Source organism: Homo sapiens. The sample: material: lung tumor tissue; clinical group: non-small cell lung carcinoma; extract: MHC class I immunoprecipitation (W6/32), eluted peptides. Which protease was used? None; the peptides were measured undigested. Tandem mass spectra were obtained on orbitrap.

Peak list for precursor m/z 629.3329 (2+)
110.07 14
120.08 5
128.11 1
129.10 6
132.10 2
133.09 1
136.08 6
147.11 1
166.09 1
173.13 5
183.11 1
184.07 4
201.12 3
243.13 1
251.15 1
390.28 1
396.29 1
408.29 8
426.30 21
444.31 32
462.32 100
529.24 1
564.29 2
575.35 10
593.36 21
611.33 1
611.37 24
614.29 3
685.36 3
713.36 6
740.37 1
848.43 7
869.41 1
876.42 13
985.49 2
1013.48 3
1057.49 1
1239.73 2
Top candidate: REEQAVYHLL - 0.90
Modified residues: none; Intensity explained: 19%; Bonds covered: 5 of 9; From protein: Protocadherin Fat 1 (FAT1, Q14517); Protein positions: 3087-3096; Protein's organism: Homo sapiens; Neutral mass: 1256.651 Da; Order not shown by the fragments: R1-A5
Fragment assignments: y1 132.10, b5 614.29, b6 713.36, b7 876.42, b8 1013.48, a6 685.36, a7 848.43, a8 985.49, Imm-H 110.07, Imm-Y 136.08